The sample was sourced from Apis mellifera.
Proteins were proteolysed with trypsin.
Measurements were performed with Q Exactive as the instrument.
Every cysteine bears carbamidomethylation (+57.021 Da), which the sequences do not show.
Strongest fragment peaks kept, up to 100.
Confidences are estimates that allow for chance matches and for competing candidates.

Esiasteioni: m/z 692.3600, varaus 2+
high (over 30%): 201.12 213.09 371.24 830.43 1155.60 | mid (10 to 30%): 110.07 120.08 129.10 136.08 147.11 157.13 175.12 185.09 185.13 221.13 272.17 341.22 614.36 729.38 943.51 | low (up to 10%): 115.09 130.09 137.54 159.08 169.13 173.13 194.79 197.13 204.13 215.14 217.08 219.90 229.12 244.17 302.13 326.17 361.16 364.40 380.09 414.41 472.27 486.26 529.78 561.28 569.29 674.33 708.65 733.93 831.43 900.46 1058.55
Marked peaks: 175.12 y1+, 272.17 y2+, 371.24 y3+, 486.26 y4+, 614.36 y5+, 729.38 y6+, 830.43 y7+, 943.51 y8+, 472.27 y8++, 1058.55 y9+, 529.78 y9++, 1155.60 y10+, 229.12 b2+, 326.17 b3+, 569.29 y10-H2O++, 201.12 a2+, 169.13 VP-CO internal, 185.09 PD-CO internal, 197.13 VP internal, 213.09 PD internal, 215.14 LT internal, 217.08 TD internal
Possible identities:
1) DIPDLTDKDVPR (confidence 99%)
Mods: none | Calculated mass: 1382.7042 Da | Bond coverage: 10 of 11 | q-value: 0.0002 | Stretches of unproven order: D1-I2